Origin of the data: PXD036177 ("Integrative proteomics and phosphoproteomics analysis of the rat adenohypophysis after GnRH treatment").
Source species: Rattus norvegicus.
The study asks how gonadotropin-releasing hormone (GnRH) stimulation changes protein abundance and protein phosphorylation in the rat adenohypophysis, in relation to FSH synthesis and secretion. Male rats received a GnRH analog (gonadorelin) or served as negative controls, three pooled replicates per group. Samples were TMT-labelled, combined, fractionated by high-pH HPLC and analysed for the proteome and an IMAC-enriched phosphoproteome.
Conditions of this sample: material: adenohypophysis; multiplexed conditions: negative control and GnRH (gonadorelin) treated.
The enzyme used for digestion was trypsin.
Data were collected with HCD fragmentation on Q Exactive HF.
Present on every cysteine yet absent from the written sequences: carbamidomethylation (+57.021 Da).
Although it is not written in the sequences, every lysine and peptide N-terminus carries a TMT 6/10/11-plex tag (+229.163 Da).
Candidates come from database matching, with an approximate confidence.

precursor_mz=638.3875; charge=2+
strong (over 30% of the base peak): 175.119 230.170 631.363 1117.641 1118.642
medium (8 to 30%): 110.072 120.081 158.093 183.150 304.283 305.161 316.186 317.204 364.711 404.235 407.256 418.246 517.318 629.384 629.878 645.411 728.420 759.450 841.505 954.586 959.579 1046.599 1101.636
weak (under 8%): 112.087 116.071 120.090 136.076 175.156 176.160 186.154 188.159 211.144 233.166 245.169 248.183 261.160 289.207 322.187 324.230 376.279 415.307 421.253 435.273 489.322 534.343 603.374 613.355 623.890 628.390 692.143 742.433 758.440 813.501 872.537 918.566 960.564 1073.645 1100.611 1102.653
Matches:
* SSLNPILFR, secure, 99%
Modified residues: only the fixed ones
Formula: C56[13C]4H99N14[15N]O15
Error: +4.3 ppm
Assigned peaks: b4 at 631.363, y1 at 175.119, whole tag at 230.170, b6 at 841.505, y5 at 645.411, y2-NH3 at 305.161, b7 at 954.586, imm F at 120.081, y8 at 959.579, b3 at 517.318, b1 at 317.204, b2 at 404.235, prec-H2O++ at 629.384, y6 at 759.450, b8 at 1101.636, y1-NH3 at 158.093, prec-NH3++ at 629.878, y3-NH3 at 418.246, internal PI-CO at 183.150, b5 at 728.420, a6 at 813.501, imm R-NH3 at 112.087, y2 at 322.187, internal LF-CO at 233.166, a1 at 289.207, internal PI at 211.144, y7 at 872.537, y6-NH3 at 742.433, internal LF at 261.160, internal PIL at 324.230, y3 at 435.273, y5-NH3 at 628.390, a3 at 489.322, b4-H2O at 613.355